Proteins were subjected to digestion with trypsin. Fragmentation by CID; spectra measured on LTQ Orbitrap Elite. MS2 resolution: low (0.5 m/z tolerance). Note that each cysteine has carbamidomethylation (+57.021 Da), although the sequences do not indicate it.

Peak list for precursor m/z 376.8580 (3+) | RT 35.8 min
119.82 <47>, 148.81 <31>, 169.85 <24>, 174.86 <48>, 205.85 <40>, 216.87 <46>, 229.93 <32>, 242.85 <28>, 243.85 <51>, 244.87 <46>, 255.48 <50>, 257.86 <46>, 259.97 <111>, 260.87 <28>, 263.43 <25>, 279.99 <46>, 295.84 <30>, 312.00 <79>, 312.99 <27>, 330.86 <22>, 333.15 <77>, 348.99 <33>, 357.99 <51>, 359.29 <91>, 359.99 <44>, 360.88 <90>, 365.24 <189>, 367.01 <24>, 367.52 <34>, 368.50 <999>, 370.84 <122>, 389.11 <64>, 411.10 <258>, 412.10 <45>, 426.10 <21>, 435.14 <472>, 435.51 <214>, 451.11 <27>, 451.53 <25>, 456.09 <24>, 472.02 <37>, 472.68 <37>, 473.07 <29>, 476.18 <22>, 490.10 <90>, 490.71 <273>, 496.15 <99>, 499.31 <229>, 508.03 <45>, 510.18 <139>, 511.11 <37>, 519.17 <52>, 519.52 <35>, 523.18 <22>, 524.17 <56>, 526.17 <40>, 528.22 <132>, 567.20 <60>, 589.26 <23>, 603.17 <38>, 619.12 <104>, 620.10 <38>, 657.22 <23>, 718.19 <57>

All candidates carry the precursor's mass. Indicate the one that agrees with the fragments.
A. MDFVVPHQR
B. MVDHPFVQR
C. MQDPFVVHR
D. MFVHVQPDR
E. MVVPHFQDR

Candidate C. Series b and y, matched ions: 3 for A, 2 for B, 13 for C, 4 for D and 2 for E.

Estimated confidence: 0.99
Peak annotations: 435.14 is y7++ | 411.10 is y3 | 499.31 is y8++ | 510.18 is y4 | 370.84 is parent-H2O+++ | 259.97 is b2 | 619.12 is b5 | 490.10 is y8-H2O++ | 312.00 is y2 | 718.19 is b6 | 357.99 is b3-NH3 | 412.10 is y3 M+1 | 620.10 is b5 M+1 | 511.11 is y4 M+1 | 472.02 is b4 | 657.22 is y5